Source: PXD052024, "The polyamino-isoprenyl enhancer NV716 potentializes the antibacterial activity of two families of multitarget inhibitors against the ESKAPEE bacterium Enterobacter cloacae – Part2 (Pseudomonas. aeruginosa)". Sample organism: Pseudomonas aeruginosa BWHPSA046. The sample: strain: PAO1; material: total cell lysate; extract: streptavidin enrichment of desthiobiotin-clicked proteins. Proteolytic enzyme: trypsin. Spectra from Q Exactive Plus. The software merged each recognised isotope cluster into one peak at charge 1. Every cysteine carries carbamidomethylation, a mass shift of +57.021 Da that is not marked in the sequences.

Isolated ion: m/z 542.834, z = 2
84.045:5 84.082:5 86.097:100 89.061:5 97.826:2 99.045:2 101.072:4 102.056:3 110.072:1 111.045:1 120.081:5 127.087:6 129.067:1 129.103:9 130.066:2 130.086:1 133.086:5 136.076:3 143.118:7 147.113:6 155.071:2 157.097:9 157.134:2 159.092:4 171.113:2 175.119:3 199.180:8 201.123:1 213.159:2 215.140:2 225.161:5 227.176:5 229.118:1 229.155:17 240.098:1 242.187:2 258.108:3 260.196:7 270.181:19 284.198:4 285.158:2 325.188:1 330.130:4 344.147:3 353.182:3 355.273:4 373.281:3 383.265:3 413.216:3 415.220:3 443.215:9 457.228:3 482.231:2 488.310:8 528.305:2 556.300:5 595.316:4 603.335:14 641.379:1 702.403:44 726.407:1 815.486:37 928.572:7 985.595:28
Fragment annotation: 147.113 is y1 +K, 260.196 is y2 +L, 373.281 is y3 +I, 488.310 is y4 +D, 603.335 is y5 +D, 702.403 is y6 +V, 815.486 is y7 +L, 928.572 is y8 +L, 985.595 is y9 +G, 157.097 is b2 +VG, 270.181 is b3 +L, 383.265 is b4 +L, 130.086 is y1-NH3, 355.273 is y3-H2O, 129.103 is a2, 242.187 is a3, 143.118 is internal-GL-CO, 171.113 is internal-GL, 199.180 is internal-LL-CO, 201.123 is internal-DI-CO, 213.159 is internal-LV, 227.176 is internal-LL, 229.118 is internal-DI, 284.198 is internal-GLL, 330.130 is internal-VDD, 344.147 is internal-DDI, 443.215 is internal-LVDD, 457.228 is internal-DDIL, 84.082 is immonium K-NH3, 86.097 is immonium L/I
Best match: VGLLVDDILK (firm, 99%)
Modifications: none
Monoisotopic mass: 1083.6540 Da
Bond coverage: 9 of 9
Observed mass: 1083.653 Da
Residues the ladder does not order: none